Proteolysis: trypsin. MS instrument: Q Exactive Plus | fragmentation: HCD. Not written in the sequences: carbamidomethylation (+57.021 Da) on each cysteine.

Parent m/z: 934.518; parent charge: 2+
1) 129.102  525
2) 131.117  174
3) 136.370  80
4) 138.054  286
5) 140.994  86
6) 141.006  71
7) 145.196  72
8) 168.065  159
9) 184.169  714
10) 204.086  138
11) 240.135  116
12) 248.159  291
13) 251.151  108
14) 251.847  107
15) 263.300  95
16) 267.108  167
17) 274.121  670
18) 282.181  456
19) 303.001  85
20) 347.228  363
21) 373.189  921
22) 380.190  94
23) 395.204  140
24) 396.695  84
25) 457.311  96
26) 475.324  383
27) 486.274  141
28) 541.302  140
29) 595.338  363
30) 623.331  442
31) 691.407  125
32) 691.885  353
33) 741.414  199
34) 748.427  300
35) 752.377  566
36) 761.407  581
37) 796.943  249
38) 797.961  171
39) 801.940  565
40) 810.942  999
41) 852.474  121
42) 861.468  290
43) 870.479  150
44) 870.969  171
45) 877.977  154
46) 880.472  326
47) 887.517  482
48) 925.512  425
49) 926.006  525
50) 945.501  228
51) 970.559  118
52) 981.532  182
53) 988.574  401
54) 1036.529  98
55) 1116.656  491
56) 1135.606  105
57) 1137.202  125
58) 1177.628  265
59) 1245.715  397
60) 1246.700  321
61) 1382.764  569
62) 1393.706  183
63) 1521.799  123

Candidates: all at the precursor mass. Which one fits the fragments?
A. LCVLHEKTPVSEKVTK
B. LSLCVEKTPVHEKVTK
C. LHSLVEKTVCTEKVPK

Option A. Matching b and y ions: 26 for A, 10 for B and 4 for C.

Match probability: 99%
Peak labels:
248.159,y2
347.228,y3
475.324,y4
691.407,y6
887.517,y8
988.574,y9
1116.656,y10
1245.715,y11
1382.764,y12
691.885,y12++
748.427,y13++
797.961,y14++
877.977,y15++
274.121,b2
373.189,b3
486.274,b4
623.331,b5
752.377,b6
880.472,b7
981.532,b8
1177.628,b10
1393.706,b12
1521.799,b13
761.407,b13++
810.942,b14++
861.468,b15++
129.102,y1-H2O
457.311,y4-H2O
870.479,y8-NH3
970.559,y9-H2O
801.940,b14-H2O++
852.474,b15-H2O++
595.338,a5
925.512,precursor-H2O++
926.006,precursor-NH3++
251.151,int LH
267.108,int HE
380.190,int LHE
395.204,int HEK
541.302,int PVSEK